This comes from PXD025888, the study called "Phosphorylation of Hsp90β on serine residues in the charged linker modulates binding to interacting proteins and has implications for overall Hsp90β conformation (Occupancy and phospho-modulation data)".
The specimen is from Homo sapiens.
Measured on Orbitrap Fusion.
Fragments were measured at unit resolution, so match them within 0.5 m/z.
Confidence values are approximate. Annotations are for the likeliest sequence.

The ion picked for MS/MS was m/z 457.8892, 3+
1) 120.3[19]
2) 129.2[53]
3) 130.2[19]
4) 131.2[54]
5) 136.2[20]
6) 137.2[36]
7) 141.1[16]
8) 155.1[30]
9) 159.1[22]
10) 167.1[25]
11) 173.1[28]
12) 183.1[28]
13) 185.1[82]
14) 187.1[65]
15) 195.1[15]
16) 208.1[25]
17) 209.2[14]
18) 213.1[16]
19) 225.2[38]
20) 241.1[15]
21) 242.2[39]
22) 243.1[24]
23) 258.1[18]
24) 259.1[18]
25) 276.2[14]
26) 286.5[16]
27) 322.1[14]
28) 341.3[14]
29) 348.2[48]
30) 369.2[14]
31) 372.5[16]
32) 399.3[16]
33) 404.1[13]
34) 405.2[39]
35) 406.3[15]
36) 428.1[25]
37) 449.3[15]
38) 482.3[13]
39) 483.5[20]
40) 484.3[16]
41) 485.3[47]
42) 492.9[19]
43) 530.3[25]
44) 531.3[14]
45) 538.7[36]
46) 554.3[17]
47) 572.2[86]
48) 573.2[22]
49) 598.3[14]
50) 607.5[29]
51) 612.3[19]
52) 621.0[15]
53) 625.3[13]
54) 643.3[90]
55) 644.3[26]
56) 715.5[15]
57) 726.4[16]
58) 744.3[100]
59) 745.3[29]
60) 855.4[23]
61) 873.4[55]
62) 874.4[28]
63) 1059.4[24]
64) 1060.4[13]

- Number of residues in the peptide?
  Length: 12 residues.

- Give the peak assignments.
  imm Y at 136.2, y1-H2O at 167.1, y1 at 185.1, b2-NH3 at 225.2, b2 at 242.2, y5++ at 322.1, y2 at 348.2, y3 at 485.3, y8-H2O++ at 492.9, y9++ at 530.3, y4-H2O at 554.3, y4 at 572.2, y4 iso1 at 573.2, y5-H2O at 625.3, y5 at 643.3, y5 iso1 at 644.3, y6-H2O at 726.4, y6 at 744.3, y6 iso1 at 745.3, y7-H2O at 855.4, y7 at 873.4, y7 iso1 at 874.4, y9 at 1059.4, y9 iso1 at 1060.4

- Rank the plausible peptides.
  {"LQAGEETASHYR[+10.0083]": "99%"}

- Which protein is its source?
  Neurochondrin (NCDN, Q9UBB6), residues 707 to 718.